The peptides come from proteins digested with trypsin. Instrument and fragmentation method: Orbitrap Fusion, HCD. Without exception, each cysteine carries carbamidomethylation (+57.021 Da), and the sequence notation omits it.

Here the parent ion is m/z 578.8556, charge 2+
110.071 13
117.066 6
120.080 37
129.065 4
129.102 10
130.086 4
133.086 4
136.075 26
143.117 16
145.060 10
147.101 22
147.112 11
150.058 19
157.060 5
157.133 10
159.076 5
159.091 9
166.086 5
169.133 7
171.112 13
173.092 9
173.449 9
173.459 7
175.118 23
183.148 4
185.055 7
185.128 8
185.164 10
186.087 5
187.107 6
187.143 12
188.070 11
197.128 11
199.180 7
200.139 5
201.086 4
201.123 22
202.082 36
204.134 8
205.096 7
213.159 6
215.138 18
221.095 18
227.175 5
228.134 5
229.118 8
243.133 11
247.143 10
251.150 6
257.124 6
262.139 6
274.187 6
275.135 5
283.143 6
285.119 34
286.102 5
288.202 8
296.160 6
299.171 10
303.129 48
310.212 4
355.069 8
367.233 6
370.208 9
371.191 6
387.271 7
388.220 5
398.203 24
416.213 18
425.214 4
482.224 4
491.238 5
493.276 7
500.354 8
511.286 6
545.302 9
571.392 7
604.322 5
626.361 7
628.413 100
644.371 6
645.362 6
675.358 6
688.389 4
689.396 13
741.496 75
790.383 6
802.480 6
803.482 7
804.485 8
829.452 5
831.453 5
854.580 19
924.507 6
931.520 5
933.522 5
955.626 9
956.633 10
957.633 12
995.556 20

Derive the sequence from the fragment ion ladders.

Converting the precursor at m/z 578.8556 (2+) to neutral mass gives 1155.697 Da.

From a start of water plus a proton (19.018), the y ions read from the C-terminal end:
y1 175.118: +156.100 = R
y2 274.187: +99.069 = V
y3 387.271: +113.084 = L/I
y4 500.354: +113.083 = L/I
y5 571.392: +71.038 = A
y6 628.413: +57.021 = G
y7 741.496: +113.083 = L/I
y8 854.580: +113.084 = L/I
y9 955.626: +101.046 = T
End of the y ladder to MH+: 201.08 = maybe N + S; order not shown

The b series goes from the N-terminus, and its starting value is a proton (1.007):
b2 202.082: +201.075 = maybe N + S; order not shown
b3 303.129: +101.047 = T
b4 416.213: +113.084 = L/I

So far the sequence reads <201.075>TLLGALLVR, with masses in place of the unread parts. L is written for L/I.

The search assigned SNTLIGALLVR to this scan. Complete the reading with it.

Gap 201.075 -> SN (201.075)
Its calculated mass is 1155.698 Da, and the precursor gives 1155.697.

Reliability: high
Identified fragments:
ion	m/z
y6	628.413
y7	741.496
b3	303.129
b2	202.082
b3-H2O	285.119
b4-H2O	398.203
y1	175.118
y8	854.580
b4	416.213
y9 13C2	957.633
y9 13C	956.633
y9	955.626
y4	500.354
y5	571.392
y3	387.271
b2-NH3	185.055
b5-H2O	511.286
y2	274.187
a3	275.135
a4	388.220
b3-NH3	286.102